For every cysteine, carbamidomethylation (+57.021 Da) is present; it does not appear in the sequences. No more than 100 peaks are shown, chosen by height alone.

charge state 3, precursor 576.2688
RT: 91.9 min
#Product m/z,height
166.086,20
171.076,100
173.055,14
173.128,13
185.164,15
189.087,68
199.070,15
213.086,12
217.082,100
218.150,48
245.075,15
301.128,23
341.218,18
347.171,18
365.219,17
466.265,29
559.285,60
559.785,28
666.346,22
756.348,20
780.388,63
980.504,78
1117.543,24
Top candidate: TDETYHSINAETFAK (99%)
PTMs: none
Chemical formula: C75H111N19O28
Mass error: -0.0 ppm
Bonds covered: 8 of 14
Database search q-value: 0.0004
Stretches of unproven order: T1-D2, E3-Y5, S7-I8, A10-E11, A14-K15
Peak annotations: y(2) = 218.150 | y(3) = 365.219 | y(4) = 466.265 | y(6) = 666.346 | y(7) = 780.388 | y(9) = 980.504 | y(10)^2+ = 559.285 | b(2) = 217.082 | b(2)-H2O = 199.070 | a(2) = 189.087 | int(DE) = 245.075 | int(YH) = 301.128 | y(10)^2+ isotope = 559.785

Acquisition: enzyme=trypsin. Instrument for these spectra: Q Exactive HF.